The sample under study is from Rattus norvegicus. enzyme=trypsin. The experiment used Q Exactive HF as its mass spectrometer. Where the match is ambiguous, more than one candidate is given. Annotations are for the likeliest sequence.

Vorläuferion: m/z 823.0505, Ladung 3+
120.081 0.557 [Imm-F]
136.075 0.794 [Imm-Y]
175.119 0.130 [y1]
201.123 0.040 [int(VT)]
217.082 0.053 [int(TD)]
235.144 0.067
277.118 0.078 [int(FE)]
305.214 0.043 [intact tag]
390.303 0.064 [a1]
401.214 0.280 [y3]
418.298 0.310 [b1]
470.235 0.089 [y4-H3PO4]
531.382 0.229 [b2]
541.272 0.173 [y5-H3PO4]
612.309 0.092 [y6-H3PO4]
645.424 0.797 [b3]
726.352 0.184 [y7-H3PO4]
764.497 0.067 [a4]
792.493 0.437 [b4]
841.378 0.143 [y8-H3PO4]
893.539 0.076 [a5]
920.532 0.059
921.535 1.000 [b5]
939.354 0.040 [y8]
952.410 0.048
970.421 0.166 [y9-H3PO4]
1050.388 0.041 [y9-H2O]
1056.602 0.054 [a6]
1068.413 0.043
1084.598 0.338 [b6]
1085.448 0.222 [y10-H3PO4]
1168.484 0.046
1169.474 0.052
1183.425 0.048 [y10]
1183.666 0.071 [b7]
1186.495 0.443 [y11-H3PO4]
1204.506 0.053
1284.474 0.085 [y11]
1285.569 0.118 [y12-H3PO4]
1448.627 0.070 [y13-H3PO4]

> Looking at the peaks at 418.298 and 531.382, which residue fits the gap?
The distance between the peaks is 113.084, which fits the residue mass of leucine or isoleucine (L/I), 113.084.

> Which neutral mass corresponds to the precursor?
2466.130 Da, where the mass equals 3 times (m/z − 1.00728).

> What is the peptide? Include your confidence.
[+304.2071]-IINFEYVTDEDNAAS[+79.9663]PER, probability 99%